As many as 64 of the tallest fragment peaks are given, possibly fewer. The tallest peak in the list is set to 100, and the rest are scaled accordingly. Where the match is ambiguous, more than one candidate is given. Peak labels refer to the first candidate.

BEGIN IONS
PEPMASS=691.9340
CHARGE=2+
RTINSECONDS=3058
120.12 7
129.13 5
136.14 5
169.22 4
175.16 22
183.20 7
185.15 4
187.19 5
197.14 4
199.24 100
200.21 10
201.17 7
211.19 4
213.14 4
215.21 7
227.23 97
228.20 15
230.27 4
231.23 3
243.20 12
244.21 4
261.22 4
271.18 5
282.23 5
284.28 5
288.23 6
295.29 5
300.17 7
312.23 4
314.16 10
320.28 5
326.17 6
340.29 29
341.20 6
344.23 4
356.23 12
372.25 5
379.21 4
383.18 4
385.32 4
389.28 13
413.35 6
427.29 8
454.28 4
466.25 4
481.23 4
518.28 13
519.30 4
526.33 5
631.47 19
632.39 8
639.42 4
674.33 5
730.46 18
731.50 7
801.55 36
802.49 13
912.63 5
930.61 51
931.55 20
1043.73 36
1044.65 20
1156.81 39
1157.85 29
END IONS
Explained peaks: y1 +R (175.16), y2 +I (288.23), y3 +T (389.28), y4 +E (518.28), y5 +L (631.47), y6 +V (730.46), y7 +A (801.55), y8 +E (930.61), y9 +L (1043.73), y10 +L (1156.81), b2 +II (227.23), b3 +L (340.29), y2-NH3 (271.18), y3-NH3 (372.25), y8-H2O (912.63), a2 (199.24), a3 (312.23), y4+i (519.30), y5+i (632.39), y6+i (731.50), y7+i (802.49), y8+i (931.55), y9+i (1044.65), y10+i (1157.85)
Best hit: IILLEAVLETIR (confident)
Elemental formula: C64H115N15O18; Calculated monoisotopic mass: 1381.8545 Da; Mass error: -0.7 ppm; Explained intensity: 72%; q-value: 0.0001; Taxon: Apis mellifera; Observed mass: 1381.853 Da; Order not shown by the fragments: none

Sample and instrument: This one is from Apis mellifera. Experimental condition: material: hemocytes; extract: cell-surface tryptic shaving peptides. enzyme=trypsin. Acquired on Orbitrap Exploris 240 with HCD. Fragments were measured at unit resolution, so match them within 0.5 m/z.